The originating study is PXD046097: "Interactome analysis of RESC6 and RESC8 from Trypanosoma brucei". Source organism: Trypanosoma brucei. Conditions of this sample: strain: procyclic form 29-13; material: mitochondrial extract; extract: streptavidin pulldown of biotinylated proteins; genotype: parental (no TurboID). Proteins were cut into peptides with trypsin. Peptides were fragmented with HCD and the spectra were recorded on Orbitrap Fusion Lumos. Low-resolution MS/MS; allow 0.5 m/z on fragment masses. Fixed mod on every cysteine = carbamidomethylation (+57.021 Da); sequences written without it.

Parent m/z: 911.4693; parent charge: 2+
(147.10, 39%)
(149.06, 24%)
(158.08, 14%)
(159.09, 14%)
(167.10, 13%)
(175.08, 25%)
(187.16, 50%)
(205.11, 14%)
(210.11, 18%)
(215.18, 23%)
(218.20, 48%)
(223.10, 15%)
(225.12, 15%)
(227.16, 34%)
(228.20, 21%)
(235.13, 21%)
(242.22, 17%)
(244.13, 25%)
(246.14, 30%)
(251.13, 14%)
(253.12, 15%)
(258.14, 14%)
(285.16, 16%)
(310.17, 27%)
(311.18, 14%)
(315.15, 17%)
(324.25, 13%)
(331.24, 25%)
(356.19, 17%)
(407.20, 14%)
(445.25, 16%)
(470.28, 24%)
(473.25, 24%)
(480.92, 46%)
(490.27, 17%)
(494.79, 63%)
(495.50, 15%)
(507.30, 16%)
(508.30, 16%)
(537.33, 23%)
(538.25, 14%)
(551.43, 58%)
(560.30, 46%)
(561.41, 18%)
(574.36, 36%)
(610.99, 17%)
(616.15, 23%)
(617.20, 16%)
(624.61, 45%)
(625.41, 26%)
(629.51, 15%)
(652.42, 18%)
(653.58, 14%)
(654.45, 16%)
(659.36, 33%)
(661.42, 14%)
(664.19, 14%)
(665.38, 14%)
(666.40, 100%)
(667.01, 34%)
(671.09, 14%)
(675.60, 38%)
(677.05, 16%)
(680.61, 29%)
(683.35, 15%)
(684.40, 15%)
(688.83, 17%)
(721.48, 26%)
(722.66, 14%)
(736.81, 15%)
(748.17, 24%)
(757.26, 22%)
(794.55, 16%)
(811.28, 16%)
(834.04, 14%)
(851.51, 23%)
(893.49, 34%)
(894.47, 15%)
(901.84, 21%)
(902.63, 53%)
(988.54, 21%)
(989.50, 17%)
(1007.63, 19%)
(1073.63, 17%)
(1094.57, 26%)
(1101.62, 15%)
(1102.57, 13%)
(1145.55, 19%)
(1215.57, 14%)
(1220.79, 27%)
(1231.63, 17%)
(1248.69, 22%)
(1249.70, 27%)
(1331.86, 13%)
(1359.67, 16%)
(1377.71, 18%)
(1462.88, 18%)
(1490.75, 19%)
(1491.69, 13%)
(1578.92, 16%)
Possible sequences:
1. SRPEPVQGHLFTYYK [almost certain, 99%]
Molecular formula: C85H124N22O23
Mass error: +1.7 ppm
Intensity explained: 34%
Cleavages seen: 11 of 14
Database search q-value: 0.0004
Ions assigned: 666.40 -> b6; 494.79 -> b9++; 551.43 -> b10++; 902.63 -> p-H2O++; 147.10 -> y1; 675.60 -> b12++; 574.36 -> y4; 227.16 -> b2-NH3; 310.17 -> y2; 721.48 -> y5; 244.13 -> b2; 470.28 -> b4; 473.25 -> y3; 851.51 -> b8; 1248.69 -> b11; 988.54 -> b9; 1073.63 -> a10; 1231.63 -> b11-NH3; 989.50 -> b9 isotope; 794.55 -> b7; 677.05 -> y11++; 1578.92 -> y13; 1101.62 -> b10; 722.66 -> y5 isotope; 324.25 -> b3-NH3; 1102.57 -> b10 isotope